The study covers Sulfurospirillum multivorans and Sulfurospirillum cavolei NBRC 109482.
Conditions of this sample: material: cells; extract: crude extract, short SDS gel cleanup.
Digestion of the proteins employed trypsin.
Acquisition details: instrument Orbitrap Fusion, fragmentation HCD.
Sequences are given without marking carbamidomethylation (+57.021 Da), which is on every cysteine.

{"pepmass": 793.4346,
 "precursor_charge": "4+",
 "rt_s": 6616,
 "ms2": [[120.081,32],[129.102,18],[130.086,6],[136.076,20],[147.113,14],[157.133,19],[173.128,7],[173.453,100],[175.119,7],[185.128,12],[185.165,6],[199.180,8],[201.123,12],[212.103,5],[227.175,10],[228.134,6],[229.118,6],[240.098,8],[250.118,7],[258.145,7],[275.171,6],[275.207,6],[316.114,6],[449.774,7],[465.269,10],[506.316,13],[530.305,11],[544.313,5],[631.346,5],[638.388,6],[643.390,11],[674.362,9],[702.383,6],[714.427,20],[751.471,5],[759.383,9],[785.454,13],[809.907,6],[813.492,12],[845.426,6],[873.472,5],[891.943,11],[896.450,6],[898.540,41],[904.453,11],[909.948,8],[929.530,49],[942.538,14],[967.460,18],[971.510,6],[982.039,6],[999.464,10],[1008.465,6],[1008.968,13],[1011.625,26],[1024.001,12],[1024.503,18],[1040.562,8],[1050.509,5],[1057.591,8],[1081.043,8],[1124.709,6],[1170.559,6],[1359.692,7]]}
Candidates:
1) IFLKDPAILILDEATSALDNITEHYVQK | 0.98
Mods: none
Bond coverage: 14 of 27
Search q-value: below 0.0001
Protein match: Lipid A export ATP-binding/permease protein MsbA-like (SMUL_1565, A0AA86DZT4)
Location: 483-510
Neutral mass: 3169.709 Da
Assigned peaks: 898.540 b8; 120.081 imm. F; 1011.625 b9; 136.076 imm. Y; 1024.503 y18^2 iso1; 967.460 y17^2; 129.102 y1-H2O; 147.113 y1; 785.454 b7; 506.316 b9^2; 1024.001 y18^2; 904.453 y7; 674.362 y5; 759.383 y13^2; 909.948 y16^2; 1359.692 y11; 258.145 y2-NH3; 449.774 b8^2; 130.086 y1-NH3; 809.907 y14^2; 1124.709 b10; 845.426 y15^2; 316.114 internal DEA; 275.171 y2